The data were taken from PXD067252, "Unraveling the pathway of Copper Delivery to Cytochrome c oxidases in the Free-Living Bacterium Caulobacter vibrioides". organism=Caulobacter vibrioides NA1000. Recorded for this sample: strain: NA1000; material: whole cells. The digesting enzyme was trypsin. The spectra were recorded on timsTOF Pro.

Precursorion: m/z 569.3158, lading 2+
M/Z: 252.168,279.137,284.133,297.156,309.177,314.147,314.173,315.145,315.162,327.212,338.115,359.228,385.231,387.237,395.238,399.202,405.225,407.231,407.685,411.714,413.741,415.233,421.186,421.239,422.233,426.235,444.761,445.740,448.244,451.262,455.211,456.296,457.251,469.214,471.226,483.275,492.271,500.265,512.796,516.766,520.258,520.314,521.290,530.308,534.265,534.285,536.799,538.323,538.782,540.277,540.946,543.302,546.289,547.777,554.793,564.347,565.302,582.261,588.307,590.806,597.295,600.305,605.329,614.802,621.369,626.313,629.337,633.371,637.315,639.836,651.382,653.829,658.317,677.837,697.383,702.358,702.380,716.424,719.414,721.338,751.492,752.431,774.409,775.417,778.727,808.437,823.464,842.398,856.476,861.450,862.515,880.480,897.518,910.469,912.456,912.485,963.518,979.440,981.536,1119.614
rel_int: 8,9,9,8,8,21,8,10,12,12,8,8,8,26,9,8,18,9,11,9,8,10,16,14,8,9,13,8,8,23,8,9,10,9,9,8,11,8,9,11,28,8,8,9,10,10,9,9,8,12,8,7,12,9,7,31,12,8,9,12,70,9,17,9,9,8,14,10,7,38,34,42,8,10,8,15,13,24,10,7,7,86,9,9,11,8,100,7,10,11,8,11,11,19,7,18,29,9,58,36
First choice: GVGTATSLYIR (confidence 0.99)
Error: -1.7 ppm
Explained intensity: 26%
Backbone bonds with an ion: 7 of 10
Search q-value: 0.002
Termini: one end was not made by the enzyme
Fragment assignments:
823.464: y(7)
752.431: y(6)
981.536: y(9)
651.382: y(5)
564.347: y(4)
963.518: b(10)
451.262: y(3)
315.162: b(4)
633.371: y(5)-H2O
297.156: b(4)-H2O